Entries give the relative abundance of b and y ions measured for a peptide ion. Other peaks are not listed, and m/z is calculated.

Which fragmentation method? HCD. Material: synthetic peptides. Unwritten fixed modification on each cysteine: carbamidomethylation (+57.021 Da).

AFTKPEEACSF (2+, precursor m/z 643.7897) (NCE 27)
166.086;45 y1
219.113;29 b2
253.118;100 y2
320.160;10 b3
402.200;3 b7(2+)
413.149;21 y3
437.719;7 b8(2+)
448.255;2 b4
484.186;3 y4
517.734;3 b9(2+)
534.737;2 y9(2+)
545.308;1 b5
561.250;1 b10(2+)
608.271;3 y10(2+)
613.229;1 y5
674.351;4 b6
803.393;15 b7
839.324;20 y7
874.430;35 b8
967.419;8 y8
1034.461;39 b9
1068.467;25 y9
1121.493;11 b10
1215.535;1 y10

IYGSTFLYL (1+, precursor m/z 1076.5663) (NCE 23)
295.165;6 y2
522.256;5 b5
555.318;7 y4
656.365;8 y5
669.324;66 b6
782.408;79 b7
800.419;8 y7
945.472;100 b8
963.482;7 y8

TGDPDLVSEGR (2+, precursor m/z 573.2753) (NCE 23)
159.076;9 b2
175.119;1 y1
232.140;5 y2
274.103;48 b3
361.183;3 y3
371.156;2 b4
388.201;1 y7(2+)
436.727;100 y8(2+)
448.215;30 y4
486.183;3 b5
494.241;20 y9(2+)
522.751;2 y10(2+)
547.283;22 y5
599.267;11 b6
660.367;7 y6
698.336;11 b7
775.394;6 y7
785.368;1 b8
872.447;35 y8
914.410;1 b9
987.474;5 y9
1044.496;2 y10

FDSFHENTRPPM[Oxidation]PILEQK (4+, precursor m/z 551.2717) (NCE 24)
147.113;4 y1
263.103;17 b2
275.171;6 y2
317.635;1 b5(2+)
350.135;1 b3
364.221;3 y6(2+)
382.156;1 b6(2+)
486.265;1 y8(2+)
492.551;10 b12(3+)
517.298;9 y4
562.596;2 b14(3+)
569.294;10 y14(3+)
600.291;1 b15(3+)
612.842;1 y10(2+)
618.317;6 y15(3+)
643.305;1 b16(3+)
647.328;90 y16(3+)
663.366;2 y11(2+)
664.805;2 b11(2+)
685.670;89 y17(3+)
685.991;100 b17(3+)
720.387;17 y12(2+)
727.435;8 y6
738.322;9 b12(2+)
784.909;4 y13(2+)
843.391;3 b14(2+)
899.933;2 b15(2+)
964.454;1 b16(2+)

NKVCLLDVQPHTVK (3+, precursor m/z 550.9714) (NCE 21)
147.113;6 y1
243.145;13 b2
246.181;1 y2
291.174;15 y5(2+)
308.168;4 b5(2+)
342.214;11 b3
347.229;4 y3
355.203;6 y6(2+)
364.710;7 b6(2+)
404.737;21 y7(2+)
422.223;25 b7(2+)
462.251;8 y8(2+)
471.758;16 b8(2+)
484.288;1 y4
502.244;11 b4
518.793;5 y9(2+)
535.787;15 b9(2+)
575.335;2 y10(2+)
581.341;100 y5
615.328;26 b5
652.843;6 b11(2+)
655.350;16 y11(2+)
703.366;4 b12(2+)
704.884;38 y12(2+)
709.399;24 y6
728.412;12 b6
752.901;9 b13(2+)
808.468;12 y7
843.439;47 b7
923.495;25 y8
942.508;16 b8
1036.579;4 y9
1070.566;8 b9

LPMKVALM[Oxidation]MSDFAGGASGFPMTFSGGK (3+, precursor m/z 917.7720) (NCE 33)
147.113;13 y1
211.144;18 b2
261.156;17 y3
348.188;28 y4
412.702;6 y8(2+)
470.280;7 b4
495.256;25 y5
569.348;6 b5
596.304;31 y6
617.306;20 b11(2+)
640.385;12 b6
727.344;8 y7
753.469;8 b7
824.397;100 y8
971.466;13 y9
1028.487;22 y10
1031.545;8 b9
1115.519;22 y11
1300.599;15 y14

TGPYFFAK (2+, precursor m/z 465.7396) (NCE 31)
147.113;16 y1
159.076;21 b2
218.150;11 y2
256.129;2 b3
338.179;1 y5(2+)
365.218;15 y3
386.705;100 y6(2+)
415.216;12 y7(2+)
512.287;32 y4
675.350;42 y5
772.403;29 y6
829.424;16 y7

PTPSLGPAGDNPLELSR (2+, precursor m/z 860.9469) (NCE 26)
175.119;1 y1
199.108;3 b2
262.151;2 y2
296.160;1 b3
375.235;3 y3
383.193;3 b4
496.277;5 b5
504.278;1 y4
553.298;4 b6
584.801;2 y11(2+)
613.312;2 y12(2+)
617.362;1 y5
650.351;1 b7
669.854;4 y13(2+)
713.370;1 y14(2+)
714.414;3 y6
721.388;1 b8
761.897;100 y15(2+)
778.409;1 b9
812.420;7 y16(2+)
828.457;5 y7
893.436;1 b10
943.484;1 y8
1000.506;4 y9
1007.479;1 b11
1071.543;1 y10
1168.596;13 y11
1217.616;1 b13
1225.617;19 y12
1338.701;3 y13
1346.659;1 b14
1425.733;1 y14
1459.743;1 b15
1522.786;3 y15
1546.775;1 b16

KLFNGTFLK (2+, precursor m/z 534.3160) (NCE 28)
147.113;62 y1
242.186;17 b2
260.197;12 y2
565.334;10 y5
679.377;19 y6
808.435;20 b7
826.446;100 y7
921.519;29 b8
939.530;73 y8

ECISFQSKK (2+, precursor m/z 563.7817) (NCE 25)
147.113;17 y1
275.208;6 y2
290.081;67 b2
319.187;1 y5(2+)
362.240;18 y3
362.703;5 y6(2+)
403.165;12 b3
419.245;13 y7(2+)
490.197;3 b4
490.298;17 y4
499.260;41 y8(2+)
637.265;1 b5
637.367;26 y5
724.399;100 y6
765.324;2 b6
837.483;64 y7
852.356;1 b7
980.451;4 b8
997.514;2 y8